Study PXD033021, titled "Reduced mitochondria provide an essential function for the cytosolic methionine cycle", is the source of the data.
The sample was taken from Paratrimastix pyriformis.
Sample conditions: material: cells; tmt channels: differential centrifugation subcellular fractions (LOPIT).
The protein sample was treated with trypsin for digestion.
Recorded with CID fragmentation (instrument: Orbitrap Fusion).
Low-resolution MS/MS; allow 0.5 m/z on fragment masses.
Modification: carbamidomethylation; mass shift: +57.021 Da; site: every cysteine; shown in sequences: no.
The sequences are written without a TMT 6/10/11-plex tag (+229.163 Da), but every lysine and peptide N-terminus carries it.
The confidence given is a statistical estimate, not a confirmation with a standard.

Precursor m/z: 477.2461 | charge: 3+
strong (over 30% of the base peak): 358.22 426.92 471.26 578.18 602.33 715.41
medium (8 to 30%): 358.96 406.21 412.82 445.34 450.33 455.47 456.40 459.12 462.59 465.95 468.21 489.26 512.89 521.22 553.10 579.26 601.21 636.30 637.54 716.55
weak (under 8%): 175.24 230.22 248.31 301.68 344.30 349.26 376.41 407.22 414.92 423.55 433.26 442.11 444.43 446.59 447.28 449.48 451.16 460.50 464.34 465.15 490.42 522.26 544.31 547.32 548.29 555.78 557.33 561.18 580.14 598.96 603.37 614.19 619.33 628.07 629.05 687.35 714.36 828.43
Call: QMLLHGDACR, 99%
Calculated mass: 1428.7169 Da | Share of listed intensity explained: 60% | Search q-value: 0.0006 | Source protein: Neopullulanase 2 (PAPYR_9306, A0ABQ8UE99) | Protein positions: 216-225 | Taxon: Paratrimastix pyriformis | Precursor neutral mass: 1428.716 Da
Fragment annotation:
715.41  b4
578.18  y5
358.22  b1 or y6 2+
426.92  b5 2+
602.33  b3
406.21  y3
455.47  b6 2+
512.89  b7 2+
716.55  b4 13C
489.26  b2
579.26  y5 13C
521.22  y4
548.29  b8 2+
603.37  b3 13C
175.24  y1
490.42  b2 13C
522.26  y4 13C
407.22  y3 13C
828.43  y7